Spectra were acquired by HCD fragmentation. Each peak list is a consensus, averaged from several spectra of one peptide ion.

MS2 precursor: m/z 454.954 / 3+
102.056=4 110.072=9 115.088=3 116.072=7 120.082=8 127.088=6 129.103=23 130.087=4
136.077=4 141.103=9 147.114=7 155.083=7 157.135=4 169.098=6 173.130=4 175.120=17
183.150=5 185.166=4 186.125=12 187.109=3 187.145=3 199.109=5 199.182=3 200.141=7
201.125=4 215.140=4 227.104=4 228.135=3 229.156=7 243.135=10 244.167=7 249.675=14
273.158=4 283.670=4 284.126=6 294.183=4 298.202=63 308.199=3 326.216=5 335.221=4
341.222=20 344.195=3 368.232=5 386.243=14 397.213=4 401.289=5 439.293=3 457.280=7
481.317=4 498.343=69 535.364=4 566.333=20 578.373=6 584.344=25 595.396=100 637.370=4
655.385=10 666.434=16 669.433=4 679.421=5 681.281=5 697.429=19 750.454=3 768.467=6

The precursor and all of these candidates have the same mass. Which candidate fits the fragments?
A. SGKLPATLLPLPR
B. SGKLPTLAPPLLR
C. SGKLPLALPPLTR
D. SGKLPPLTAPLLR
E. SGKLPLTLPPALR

B, which is SGKLPTLAPPLLR. Matching b and y ions: 7 for A, 12 for B, 4 for C, 6 for D and 5 for E.

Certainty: almost certain, 99%
Marked peaks: y5 (595.396), y4 (498.343), y5++ (298.202), b6 (584.344), b6-H2O (566.333), b7 (697.429), y1 (175.120), y6 (666.434), b4 (386.243), y4++ (249.675), GK internal (186.125), AP-CO internal (141.103), AP internal (169.098), y5-NH3 (578.373), b8 (768.467), b7-H2O (679.421), y3 (401.289), b4-H2O (368.232), PT internal (199.109), a7 (669.433), b3 (273.158), TL internal (215.140), y4-NH3 (481.317), b6-H2O++ (283.670), PPL internal (308.199), b8-H2O (750.454), TL-CO internal (187.145)